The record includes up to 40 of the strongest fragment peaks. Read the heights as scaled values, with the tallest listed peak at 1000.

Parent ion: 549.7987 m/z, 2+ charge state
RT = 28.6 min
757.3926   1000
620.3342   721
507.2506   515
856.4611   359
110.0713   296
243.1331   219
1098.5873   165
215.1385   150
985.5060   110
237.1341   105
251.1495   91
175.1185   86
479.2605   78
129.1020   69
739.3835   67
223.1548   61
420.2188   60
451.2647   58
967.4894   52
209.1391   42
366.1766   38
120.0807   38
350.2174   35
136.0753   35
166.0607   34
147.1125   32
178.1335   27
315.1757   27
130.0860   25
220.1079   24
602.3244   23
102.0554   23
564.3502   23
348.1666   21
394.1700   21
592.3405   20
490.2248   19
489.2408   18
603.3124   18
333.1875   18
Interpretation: LEVHLSSGTR (firm, 99%)
Formula: C46H79N15O16
Monoisotopic mass: 1097.5829 Da
Bond coverage: 8 of 9
Protein: Laminin subunit alpha-2 (Lama2, Q60675)
Order taken from the database: G8-T9
Peak labels:
757.3926   1000 y7
620.3342   721 y6
507.2506   515 y5
856.4611   359 y8
110.0713   296 imm. H
243.1331   219 b2
1098.5873   165 precursor
215.1385   150 a2
985.5060   110 y9
237.1341   105 VH internal
251.1495   91 HL internal
175.1185   86 y1
479.2605   78 b4
129.1020   69 ?
739.3835   67 y7-H2O
223.1548   61 HL-CO internal
420.2188   60 y4
451.2647   58 a4
967.4894   52 y9-H2O
209.1391   42 VH-CO internal
366.1766   38 EVH internal
120.0807   38 ?
350.2174   35 VHL internal
136.0753   35 ?
166.0607   34 ?
147.1125   32 ?
178.1335   27 ?
315.1757   27 y3-H2O
130.0860   25 ?
220.1079   24 ?
602.3244   23 y6-H2O
102.0554   23 imm. E
564.3502   23 a5
348.1666   21 EVH-H2O internal
394.1700   21 ?
592.3405   20 b5
490.2248   19 y5-NH3
489.2408   18 y5-H2O
603.3124   18 y6-NH3
333.1875   18 y3

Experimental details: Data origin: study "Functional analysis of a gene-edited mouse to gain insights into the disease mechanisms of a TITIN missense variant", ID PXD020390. The specimen is from Mus musculus. The study characterises a CRISPR-edited mouse carrying the titin A178D missense variant, which is linked to non-compaction and dilated cardiomyopathy, to find the disease mechanism. Unsupervised proteomics compared hearts from wild-type and homozygous A178D littermates, with the myofilament and cytoplasmic protein fractions analysed separately. Sample details: material: heart. Protein digestion was performed with trypsin. Recorded on Q Exactive.